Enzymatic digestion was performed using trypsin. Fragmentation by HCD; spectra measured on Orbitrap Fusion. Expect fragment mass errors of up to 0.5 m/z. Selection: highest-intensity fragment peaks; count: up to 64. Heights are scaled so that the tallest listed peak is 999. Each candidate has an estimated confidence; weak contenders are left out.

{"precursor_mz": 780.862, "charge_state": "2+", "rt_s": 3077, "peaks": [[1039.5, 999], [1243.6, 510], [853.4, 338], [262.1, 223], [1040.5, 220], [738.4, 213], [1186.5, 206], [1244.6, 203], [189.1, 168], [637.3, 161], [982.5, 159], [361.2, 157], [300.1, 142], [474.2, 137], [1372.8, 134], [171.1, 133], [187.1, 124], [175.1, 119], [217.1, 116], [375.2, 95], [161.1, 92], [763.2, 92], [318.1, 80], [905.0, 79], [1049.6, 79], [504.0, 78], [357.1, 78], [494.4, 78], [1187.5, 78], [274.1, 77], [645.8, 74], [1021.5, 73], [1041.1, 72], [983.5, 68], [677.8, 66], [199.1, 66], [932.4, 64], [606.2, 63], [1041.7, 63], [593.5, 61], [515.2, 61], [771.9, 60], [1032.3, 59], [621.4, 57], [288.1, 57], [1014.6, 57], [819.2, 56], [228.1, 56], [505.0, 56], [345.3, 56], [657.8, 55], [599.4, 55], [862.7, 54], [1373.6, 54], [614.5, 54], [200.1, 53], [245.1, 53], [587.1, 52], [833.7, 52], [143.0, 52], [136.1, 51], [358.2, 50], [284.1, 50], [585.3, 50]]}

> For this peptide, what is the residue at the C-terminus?
R, arginine.

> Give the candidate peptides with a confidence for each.
  TSEGFGEDTYLVSR | 99%

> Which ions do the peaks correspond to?
136.1 -> Imm-Y | 161.1 -> a2 | 171.1 -> b2-H2O | 175.1 -> y1 | 189.1 -> b2 | 245.1 -> y2-NH3 | 262.1 -> y2 | 300.1 -> b3-H2O | 318.1 -> b3 | 357.1 -> b4-H2O | 361.2 -> y3 | 375.2 -> b4 | 474.2 -> y4 | 637.3 -> y5 | 677.8 -> y12-H2O²⁺ | 738.4 -> y6 | 771.9 -> precursor-H2O²⁺ | 853.4 -> y7 | 982.5 -> y8 | 983.5 -> y8 iso1 | 1021.5 -> y9-H2O | 1039.5 -> y9 | 1040.5 -> y9 iso1 | 1186.5 -> y10 | 1187.5 -> y10 iso1 | 1243.6 -> y11 | 1244.6 -> y11 iso1 | 1372.8 -> y12 | 1373.6 -> y12 iso1

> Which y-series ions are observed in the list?
y1, y2, y3, y4, y5, y6, y7, y8, y9, y10, y11 and y12.

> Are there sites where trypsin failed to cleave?
None present.

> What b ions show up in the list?
b2, b3 and b4.